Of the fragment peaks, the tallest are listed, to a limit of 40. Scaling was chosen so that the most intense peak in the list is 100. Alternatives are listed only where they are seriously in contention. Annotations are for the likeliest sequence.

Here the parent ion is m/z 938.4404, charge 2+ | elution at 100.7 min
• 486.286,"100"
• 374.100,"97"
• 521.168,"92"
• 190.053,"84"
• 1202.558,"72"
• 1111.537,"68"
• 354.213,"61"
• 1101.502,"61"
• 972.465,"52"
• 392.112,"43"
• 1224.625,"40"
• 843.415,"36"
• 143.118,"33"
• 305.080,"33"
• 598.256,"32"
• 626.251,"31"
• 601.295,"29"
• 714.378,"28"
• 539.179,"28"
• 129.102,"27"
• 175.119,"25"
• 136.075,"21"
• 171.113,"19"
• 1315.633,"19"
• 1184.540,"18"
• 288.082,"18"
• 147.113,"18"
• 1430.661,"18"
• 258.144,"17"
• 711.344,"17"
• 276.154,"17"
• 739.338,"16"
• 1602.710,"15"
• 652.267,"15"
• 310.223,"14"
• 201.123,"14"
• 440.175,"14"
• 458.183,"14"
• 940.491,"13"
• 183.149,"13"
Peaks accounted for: [(147.113, "y1"), (276.154, "y2"), (1111.537, "y10"), (1224.625, "y11"), (190.053, "b1"), (305.080, "b2"), (392.112, "b3"), (539.179, "b4"), (652.267, "b5"), (129.102, "y1-H2O"), (258.144, "y2-H2O"), (374.100, "b3-H2O"), (521.168, "b4-H2O"), (201.123, "internal IS")]
First choice: [Acetyl]-M[Oxidation]DSFLISQESGHPIEK - confident, 99%
Modified residues: acetylation on the N-terminus and oxidation on M1 | Molecular formula: C81H126N20O29S | Mass error: -3.1 ppm | Share of listed intensity explained: 43% | Bond coverage: 8 of 15 | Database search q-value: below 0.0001 | From protein: Putative z-protein (S1r protein) (G4V7Q6) | Position in protein: 1-16 | Organism: Schistosoma mansoni | Neutral mass: 1874.866 Da | Order taken from the database: S7-I14

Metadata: The sample was sourced from Schistosoma mansoni. Digestion was done with trypsin.